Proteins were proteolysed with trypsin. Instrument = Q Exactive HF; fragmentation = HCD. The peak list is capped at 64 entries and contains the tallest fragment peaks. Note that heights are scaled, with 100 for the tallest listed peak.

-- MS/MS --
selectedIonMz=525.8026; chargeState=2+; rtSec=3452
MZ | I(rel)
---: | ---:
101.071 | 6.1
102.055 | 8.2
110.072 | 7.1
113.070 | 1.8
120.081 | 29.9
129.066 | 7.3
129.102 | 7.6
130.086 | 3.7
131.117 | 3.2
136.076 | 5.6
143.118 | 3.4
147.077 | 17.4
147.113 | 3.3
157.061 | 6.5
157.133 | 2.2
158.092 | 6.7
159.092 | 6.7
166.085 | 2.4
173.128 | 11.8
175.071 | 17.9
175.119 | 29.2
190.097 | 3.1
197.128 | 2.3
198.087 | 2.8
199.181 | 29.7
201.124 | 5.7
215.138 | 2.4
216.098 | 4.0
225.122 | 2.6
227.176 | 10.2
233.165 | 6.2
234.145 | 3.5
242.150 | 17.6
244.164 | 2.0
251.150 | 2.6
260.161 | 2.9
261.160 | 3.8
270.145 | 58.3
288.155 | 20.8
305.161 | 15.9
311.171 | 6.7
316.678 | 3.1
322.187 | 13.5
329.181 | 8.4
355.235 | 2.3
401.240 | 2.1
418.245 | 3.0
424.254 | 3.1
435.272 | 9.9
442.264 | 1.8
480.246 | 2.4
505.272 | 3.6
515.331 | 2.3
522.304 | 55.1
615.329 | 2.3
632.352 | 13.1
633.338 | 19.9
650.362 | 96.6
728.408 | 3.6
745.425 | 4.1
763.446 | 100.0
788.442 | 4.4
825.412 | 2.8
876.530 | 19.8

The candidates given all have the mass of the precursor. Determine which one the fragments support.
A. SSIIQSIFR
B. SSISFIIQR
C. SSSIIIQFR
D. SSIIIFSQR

Selected: A, SSIIQSIFR. Number of matched b and y ions: 10 for A, 5 for B, 4 for C and 7 for D.

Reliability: 0.99
Fragment ions:
y(1)+ +R: 175.119
y(2)+ +F: 322.187
y(3)+ +I: 435.272
y(4)+ +S: 522.304
y(5)+ +Q: 650.362
y(6)+ +I: 763.446
y(7)+ +I: 876.530
b(2)+ +SS: 175.071
b(3)+ +I: 288.155
b(4)+ +I: 401.240
y(1)-NH3+: 158.092
y(2)-NH3+: 305.161
y(3)-NH3+: 418.245
y(4)-NH3+: 505.272
y(5)-H2O+: 632.352
y(5)-NH3+: 633.338
y(5)-H2O++: 316.678
b(2)-H2O+: 157.061
b(3)-H2O+: 270.145
a(2)+: 147.077
a(3)+: 260.161
internal-SI-CO: 173.128
internal-QS-H2O: 198.087
internal-II-CO: 199.181
internal-SI: 201.124
internal-QS: 216.098
internal-II: 227.176
internal-IF-CO: 233.165
internal-IQ: 242.150
internal-IF: 261.160
internal-IQS-H2O: 311.171
internal-IQS: 329.181
internal-IIQ: 355.235
internal-SIIQ: 442.264
imm Q: 101.071
imm F: 120.081